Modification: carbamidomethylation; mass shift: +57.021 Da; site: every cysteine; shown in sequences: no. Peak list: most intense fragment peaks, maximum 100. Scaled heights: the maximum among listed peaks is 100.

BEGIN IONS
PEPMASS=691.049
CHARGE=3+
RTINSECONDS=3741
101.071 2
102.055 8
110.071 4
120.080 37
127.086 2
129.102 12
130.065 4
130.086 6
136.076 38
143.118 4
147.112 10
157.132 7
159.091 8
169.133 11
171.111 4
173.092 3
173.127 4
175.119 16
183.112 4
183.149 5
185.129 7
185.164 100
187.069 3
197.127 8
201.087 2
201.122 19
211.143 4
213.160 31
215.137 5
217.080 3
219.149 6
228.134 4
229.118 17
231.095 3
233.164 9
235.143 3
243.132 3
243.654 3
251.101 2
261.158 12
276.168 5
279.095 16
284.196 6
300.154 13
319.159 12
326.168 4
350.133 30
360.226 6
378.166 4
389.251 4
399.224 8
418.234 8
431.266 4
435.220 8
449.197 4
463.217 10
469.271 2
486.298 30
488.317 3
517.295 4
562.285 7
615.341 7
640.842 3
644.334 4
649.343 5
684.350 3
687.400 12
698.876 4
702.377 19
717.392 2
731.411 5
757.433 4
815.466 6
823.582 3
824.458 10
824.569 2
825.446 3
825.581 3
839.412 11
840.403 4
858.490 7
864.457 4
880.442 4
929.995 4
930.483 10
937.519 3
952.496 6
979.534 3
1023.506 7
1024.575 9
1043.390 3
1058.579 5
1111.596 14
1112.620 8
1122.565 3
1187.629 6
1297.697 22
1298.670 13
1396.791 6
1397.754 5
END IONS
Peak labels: y(1) +K (147.112), y(3) +GD (319.159), y(4) +V (418.234), y(5) +V (517.295), y(7) +GL (687.400), y(8) +H (824.458), y(9)^2+ +L (469.271), y(10) +S (1024.575), y(11) +S (1111.596), y(12) +W (1297.697), y(12)^2+ (649.343), y(13)^2+ +V (698.876), y(17)^2+ (929.995), y(18)^2+ +V (979.534), b(2) +LV (213.160), b(5) +YDA (562.285), y(1)-H2O (129.102), y(1)-NH3 (130.086), y(12)-NH3^2+ (640.842), a(2) (185.164), internal-ALV (284.196), internal-DAL (300.154), internal-YDA (350.133), internal-VYD (378.166), internal-DALV (399.224), internal-YDAL (463.217), imm(H) (110.071), imm(Y) (136.076), imm(W) (159.091)
Best match: LVYDALVWSSLHGLVVGDK - secure, 99%
Theoretical neutral mass: 2070.1150 Da | Backbone bonds with an ion: 14 of 18 | Residues whose order the peaks leave open: Y3-A5, G13-L14, G17-D18

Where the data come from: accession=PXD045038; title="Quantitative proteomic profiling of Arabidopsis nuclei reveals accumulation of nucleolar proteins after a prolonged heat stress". The sample derives from Arabidopsis thaliana. Sample details: strain: Col-0; material: seedling nuclei; time: 15-day-old seedlings; medium: MS medium with 1% sucrose; extract: nuclear protein extract. Protease used: trypsin. The measurements were made on Q Exactive Plus.